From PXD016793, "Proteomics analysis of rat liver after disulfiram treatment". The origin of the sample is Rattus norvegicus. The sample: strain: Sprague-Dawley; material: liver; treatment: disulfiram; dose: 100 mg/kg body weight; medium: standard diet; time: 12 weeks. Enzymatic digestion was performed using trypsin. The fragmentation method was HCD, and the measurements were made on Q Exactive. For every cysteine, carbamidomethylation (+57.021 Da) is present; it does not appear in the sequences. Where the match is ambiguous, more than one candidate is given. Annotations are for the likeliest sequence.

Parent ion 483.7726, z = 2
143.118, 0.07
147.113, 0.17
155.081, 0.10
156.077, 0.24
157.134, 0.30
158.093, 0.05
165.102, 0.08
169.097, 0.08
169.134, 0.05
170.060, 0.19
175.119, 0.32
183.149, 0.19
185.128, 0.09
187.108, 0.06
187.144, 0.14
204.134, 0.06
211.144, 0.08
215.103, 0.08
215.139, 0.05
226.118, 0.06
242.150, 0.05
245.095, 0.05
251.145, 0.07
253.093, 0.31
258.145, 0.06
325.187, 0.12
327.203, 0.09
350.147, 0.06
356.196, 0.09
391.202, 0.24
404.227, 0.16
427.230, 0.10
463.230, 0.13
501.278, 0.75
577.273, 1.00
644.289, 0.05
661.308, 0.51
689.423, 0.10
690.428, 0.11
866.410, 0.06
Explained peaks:
156.08 y1
157.13 a2
185.13 b2
356.20 y3
427.23 b4
Assignment: AIQNLASIH 0.50
Observed mass: 965.531 Da